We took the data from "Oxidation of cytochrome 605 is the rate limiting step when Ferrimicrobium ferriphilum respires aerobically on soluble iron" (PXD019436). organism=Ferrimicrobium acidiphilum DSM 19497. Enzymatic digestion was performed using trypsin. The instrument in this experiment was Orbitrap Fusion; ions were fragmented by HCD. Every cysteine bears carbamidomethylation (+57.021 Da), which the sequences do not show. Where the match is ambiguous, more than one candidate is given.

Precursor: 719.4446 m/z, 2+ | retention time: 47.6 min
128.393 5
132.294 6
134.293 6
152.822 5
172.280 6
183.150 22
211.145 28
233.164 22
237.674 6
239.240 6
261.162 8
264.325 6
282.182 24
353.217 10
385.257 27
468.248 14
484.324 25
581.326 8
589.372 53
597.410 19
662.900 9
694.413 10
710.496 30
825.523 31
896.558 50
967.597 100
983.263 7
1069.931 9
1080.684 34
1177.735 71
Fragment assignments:
ion	m/z
y3 +PIR	385.257
y4 +V	484.324
y5 +L	597.410
y6 +L	710.496
y7 +D	825.523
y8 +A	896.558
y9 +A	967.597
y10 +L	1080.684
y11 +P	1177.735
y11^2+	589.372
y12^2+ +F	662.900
b2 +LF	261.162
a2	233.164
internal PL-CO	183.150
internal PL	211.145
internal PLA	282.182
internal PLAA	353.217
internal PLAAD	468.248
Peptide: LFPLAADLLVPIR - 99%
Modifications: none
Elemental formula: C70H116N16O16
Monoisotopic mass: 1436.8755 Da
Error: -0.6 ppm
Bonds covered: 10 of 12